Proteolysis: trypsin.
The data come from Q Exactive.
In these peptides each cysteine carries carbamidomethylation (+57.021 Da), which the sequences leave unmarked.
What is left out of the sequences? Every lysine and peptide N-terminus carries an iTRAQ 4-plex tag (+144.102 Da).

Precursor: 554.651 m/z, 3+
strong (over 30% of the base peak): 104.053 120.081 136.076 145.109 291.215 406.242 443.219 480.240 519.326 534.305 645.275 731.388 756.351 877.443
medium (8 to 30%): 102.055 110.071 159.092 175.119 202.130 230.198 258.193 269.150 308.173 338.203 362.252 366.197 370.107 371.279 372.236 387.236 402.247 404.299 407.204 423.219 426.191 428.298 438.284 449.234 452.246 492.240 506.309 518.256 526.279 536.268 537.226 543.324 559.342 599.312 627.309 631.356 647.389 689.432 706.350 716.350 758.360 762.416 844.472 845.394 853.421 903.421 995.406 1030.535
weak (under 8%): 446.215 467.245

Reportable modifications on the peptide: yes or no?
The answer is no.

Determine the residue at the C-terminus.
Lysine, symbol K.

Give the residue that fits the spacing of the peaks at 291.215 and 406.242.
Observed 115.027, residue mass 115.027, matched to aspartate (D).

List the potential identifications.
LLGMGDIEGLIDK
Confidence in the match: 0.99

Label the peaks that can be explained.
291.215 (y_1 +K) | 406.242 (y_2 +D) | 519.326 (y_3 +I) | 689.432 (y_5 +GL) | 258.193 (b_1 +L) | 371.279 (b_2 +L) | 428.298 (b_3 +G) | 559.342 (b_4 +M) | 731.388 (b_6 +GD) | 844.472 (b_7 +I) | 1030.535 (b_9 +EG) | 230.198 (a_1) | 102.055 (immonium E) | 104.053 (immonium M) | 145.109 (cleaved tag)

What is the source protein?
Signal recognition particle subunit SRP54 (Srp54, P14576), residues 294 to 306 (shared; other genes: 1).

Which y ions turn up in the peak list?
y1, y2, y3 and y5.

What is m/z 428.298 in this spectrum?
The signal at m/z 428.298 corresponds to b_3, namely the first 3 residues (LLG), charge 1+.

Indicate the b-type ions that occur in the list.
b1, b2, b3, b4, b6, b7 and b9.